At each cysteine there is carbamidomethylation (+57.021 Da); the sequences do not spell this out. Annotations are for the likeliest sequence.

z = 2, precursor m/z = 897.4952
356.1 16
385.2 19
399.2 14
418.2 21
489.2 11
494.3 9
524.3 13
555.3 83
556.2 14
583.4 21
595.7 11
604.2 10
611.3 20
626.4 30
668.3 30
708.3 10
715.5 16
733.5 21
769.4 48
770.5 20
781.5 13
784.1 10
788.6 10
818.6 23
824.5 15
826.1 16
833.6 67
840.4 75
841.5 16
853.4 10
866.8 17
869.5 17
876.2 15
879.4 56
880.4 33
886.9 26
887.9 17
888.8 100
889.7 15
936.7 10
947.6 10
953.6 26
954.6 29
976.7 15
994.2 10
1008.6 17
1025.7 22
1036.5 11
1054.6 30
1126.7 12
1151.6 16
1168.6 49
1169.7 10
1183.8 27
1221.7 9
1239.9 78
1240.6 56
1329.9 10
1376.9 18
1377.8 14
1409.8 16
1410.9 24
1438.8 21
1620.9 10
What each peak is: 418.2: y3, 555.3: y4 or b5, 626.4: b6, 668.3: y5, 733.5: y13^2, 769.4: y6, 770.5: y6 isotope, 824.5: b8-NH3, 840.4: y7, 888.8: parent-H2O^2, 936.7: b9-H2O, 953.6: y8, 954.6: b9, 1008.6: b10-NH3, 1025.7: b10, 1054.6: y9, 1126.7: b11, 1151.6: y10-NH3, 1168.6: y10, 1169.7: y10 isotope, 1221.7: b12-H2O or y11-H2O, 1239.9: y11 or b12, 1376.9: b13, 1377.8: b13 isotope
Plausible peptides:
1) AKELLANTLATIHNER, probability 0.99
Modified residues: none
Molecular formula: C77H132N24O25
Precursor mass error: -2.1 ppm
Explained intensity: 51%
Backbone bonds with an ion: 8 of 15
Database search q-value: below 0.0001
Protein: Queuine tRNA-ribosyltransferase (tgt, U1F3M0)
Location: 358-373
Precursor neutral mass: 1792.976 Da
Order not shown by the fragments: A1-E3, L4-A6, I12-H13, N14-R16

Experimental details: Derived from Cutibacterium granulosum DSM 20700. The digesting enzyme was trypsin. Acquisition: CID on Orbitrap Fusion Lumos. Fragment masses are of low resolution, good to about 0.5 m/z.